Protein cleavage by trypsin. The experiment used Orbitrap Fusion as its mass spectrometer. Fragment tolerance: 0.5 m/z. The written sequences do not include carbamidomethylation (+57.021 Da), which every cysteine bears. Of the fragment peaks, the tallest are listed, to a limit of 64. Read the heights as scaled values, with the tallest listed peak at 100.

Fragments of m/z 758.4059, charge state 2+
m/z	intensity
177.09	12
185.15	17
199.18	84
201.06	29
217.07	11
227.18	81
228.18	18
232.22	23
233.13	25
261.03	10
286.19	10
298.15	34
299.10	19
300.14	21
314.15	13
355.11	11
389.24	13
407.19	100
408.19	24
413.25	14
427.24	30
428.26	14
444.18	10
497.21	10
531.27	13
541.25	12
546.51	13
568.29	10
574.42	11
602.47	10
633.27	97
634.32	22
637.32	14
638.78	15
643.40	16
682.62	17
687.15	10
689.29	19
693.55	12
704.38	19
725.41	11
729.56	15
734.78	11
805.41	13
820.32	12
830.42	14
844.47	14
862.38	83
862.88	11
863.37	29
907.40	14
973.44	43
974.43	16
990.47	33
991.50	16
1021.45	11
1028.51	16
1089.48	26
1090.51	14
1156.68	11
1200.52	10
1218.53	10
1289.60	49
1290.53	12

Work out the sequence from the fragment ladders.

In neutral form, the 2+ precursor at m/z 758.4059 has a mass of 1514.797 Da.

The y ladder begins at 19.018 (water plus a proton) and is read from the C-terminus:
y(n) 407.19: +388.17 = an open gap
y(n) 633.27: +226.08 = tentatively E + P, or L/I + L/I, order unknown
y(n) 704.38: +71.11 = A
y(n) 805.41: +101.03 = T
y(n) 862.38: +56.97 = G
y(n) 990.47: +128.09 = K/Q
y(n) 1089.48: +99.01 = V
y(n) 1218.53: +129.05 = E
y(n) 1289.60: +71.07 = A
Whole peptide (MH+) minus the last y ion: 226.20 = tentatively E + P, or L/I + L/I, order unknown

b ladder from the N-terminus, baseline proton = 1.007:
b2 227.18: +226.17 = tentatively E + P, or L/I + L/I, order unknown
b3 298.15: +70.97 = A
b4 427.24: +129.09 = E

Partial sequence: [gap 226.17]AEV(K/Q)GTA[gap 226.08][gap 388.17].

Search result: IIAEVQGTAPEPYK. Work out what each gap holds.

- II: calculated 226.168, observed 226.17
- PE: calculated 226.095, observed 226.08
- PYK: calculated 388.211, observed 388.17
Total: 1514.798 Da calculated, 1514.797 Da from the precursor.

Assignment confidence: very high, 99%
Matched peaks: 407.19 -> y3, 633.27 -> y5, 199.18 -> a2, 862.38 -> y8, 227.18 -> b2, 1289.60 -> y12, 973.44 -> y9-NH3, 298.15 -> b3, 990.47 -> y9, 427.24 -> b4, 1089.48 -> y10, 408.19 -> y3 isotope, 634.32 -> y5 isotope, 704.38 -> y6, 974.43 -> y9-NH3 isotope, 991.50 -> y9 isotope, 637.32 -> b6-NH3, 1090.51 -> y10 isotope, 805.41 -> y7, 389.24 -> y3-H2O, 1290.53 -> y12 isotope, 1200.52 -> y11-H2O, 1218.53 -> y11